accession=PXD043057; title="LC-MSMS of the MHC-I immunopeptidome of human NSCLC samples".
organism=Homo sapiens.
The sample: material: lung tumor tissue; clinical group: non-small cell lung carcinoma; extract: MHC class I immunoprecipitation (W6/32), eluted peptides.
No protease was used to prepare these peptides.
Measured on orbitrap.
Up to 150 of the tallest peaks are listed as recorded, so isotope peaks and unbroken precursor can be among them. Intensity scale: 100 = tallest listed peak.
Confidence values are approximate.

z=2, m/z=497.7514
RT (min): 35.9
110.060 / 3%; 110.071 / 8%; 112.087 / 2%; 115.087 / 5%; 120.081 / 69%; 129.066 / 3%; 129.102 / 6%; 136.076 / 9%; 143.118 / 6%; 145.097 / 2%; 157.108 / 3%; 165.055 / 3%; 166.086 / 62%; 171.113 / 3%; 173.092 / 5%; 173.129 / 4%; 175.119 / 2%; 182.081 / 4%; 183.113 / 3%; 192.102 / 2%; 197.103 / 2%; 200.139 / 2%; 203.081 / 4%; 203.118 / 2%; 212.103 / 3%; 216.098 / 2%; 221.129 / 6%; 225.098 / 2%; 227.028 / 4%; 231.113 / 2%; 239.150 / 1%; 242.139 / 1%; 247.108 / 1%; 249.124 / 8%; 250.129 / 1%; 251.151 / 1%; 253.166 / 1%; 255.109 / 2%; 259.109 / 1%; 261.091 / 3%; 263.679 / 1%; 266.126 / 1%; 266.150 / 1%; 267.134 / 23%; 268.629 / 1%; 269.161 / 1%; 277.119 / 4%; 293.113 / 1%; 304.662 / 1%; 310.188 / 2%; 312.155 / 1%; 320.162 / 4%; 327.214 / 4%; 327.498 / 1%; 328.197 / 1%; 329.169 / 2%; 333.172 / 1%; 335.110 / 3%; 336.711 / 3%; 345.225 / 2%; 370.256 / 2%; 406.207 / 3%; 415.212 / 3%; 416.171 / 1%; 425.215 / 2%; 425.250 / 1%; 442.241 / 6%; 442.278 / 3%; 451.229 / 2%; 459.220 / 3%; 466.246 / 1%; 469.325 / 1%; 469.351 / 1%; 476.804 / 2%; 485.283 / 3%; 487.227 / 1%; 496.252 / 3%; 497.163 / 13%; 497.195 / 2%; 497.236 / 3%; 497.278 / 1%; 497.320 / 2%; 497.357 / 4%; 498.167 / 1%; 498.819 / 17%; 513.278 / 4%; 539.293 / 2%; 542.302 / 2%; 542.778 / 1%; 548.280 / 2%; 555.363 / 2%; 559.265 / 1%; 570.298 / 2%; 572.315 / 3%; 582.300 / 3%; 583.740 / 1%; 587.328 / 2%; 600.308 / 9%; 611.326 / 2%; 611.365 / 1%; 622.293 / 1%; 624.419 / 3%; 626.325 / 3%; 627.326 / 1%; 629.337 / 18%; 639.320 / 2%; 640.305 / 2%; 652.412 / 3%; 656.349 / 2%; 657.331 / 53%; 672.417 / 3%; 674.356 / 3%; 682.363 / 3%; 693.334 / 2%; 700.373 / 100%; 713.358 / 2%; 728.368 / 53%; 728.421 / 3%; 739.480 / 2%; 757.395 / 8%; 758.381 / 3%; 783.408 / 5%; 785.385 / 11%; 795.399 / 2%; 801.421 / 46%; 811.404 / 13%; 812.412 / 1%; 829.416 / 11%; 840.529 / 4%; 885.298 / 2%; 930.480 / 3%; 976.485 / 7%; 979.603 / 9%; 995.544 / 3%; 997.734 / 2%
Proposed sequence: GLRDASGATF [confident]
Modified residues: none
Precursor mass error: +0.3 ppm
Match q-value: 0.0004
Precursor neutral mass: 993.488 Da
Stretches of unproven order: G1-L2
Assignments: R-NH3 immonium at 112.09 | F immonium at 120.08 | int(GA) at 129.07 | a2 at 143.12 | int(AT-CO) at 145.10 | y1 at 166.09 | b2 at 171.11 | int(AT) at 173.09 | int(ASG) at 216.10 | y2-H2O at 249.12 | y2-H2O+i at 250.13 | y2 at 267.13 | b3-NH3 at 310.19 | y3-H2O at 320.16 | b3 at 327.21 | b7(2+) at 329.17 | b9-H2O(2+) at 406.21 | b9(2+) at 415.21 | b4-NH3 at 425.22 | b4 at 442.24 | a5 at 485.28 | b5 at 513.28 | a6 at 572.32 | b6-H2O at 582.30 | b6 at 600.31 | a7 at 629.34 | b7-H2O at 639.32 | b7-NH3 at 640.31 | b7 at 657.33 | a8 at 700.37 | b8 at 728.37 | a9 at 801.42 | b9-H2O at 811.40 | b9-H2O+i at 812.41 | b9 at 829.42